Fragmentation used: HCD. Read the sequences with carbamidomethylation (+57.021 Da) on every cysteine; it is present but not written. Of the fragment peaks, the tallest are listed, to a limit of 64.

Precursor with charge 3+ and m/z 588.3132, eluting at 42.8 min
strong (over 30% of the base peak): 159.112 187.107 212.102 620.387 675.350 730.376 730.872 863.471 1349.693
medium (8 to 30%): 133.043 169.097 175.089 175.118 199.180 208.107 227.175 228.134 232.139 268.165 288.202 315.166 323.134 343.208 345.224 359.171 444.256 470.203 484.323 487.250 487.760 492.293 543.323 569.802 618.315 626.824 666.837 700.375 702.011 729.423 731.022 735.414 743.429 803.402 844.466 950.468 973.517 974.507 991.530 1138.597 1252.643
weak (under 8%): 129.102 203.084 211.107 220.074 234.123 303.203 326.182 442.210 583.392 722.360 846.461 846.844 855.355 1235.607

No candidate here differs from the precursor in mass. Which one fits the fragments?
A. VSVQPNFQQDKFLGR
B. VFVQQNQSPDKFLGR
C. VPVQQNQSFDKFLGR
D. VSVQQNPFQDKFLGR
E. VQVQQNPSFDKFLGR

A, peptide VSVQPNFQQDKFLGR. Matching b and y ions: 15 for A, 6 for B, 6 for C, 10 for D and 7 for E.

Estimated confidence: 99%
Peaks accounted for: y1 at 175.118, y2 at 232.139, y3 at 345.224, y4 at 492.293, y5 at 620.387, y6 at 735.414, y7 at 863.471, y8 at 991.530, y9 at 1138.597, y9^2+ at 569.802, y10 at 1252.643, y10^2+ at 626.824, y11 at 1349.693, y11^2+ at 675.350, b2 at 187.107, y8-H2O at 973.517, y8-NH3 at 974.507, y8-NH3^2+ at 487.760, y10-NH3 at 1235.607, y10-NH3^2+ at 618.315, y11-NH3^2+ at 666.837, y12-H2O^2+ at 730.376, y12-NH3^2+ at 730.872, b2-H2O at 169.097, b3-H2O at 268.165, a2 at 159.112, internal PN at 212.102, internal VQ at 228.134, internal SVQ at 315.166, internal PNF at 359.171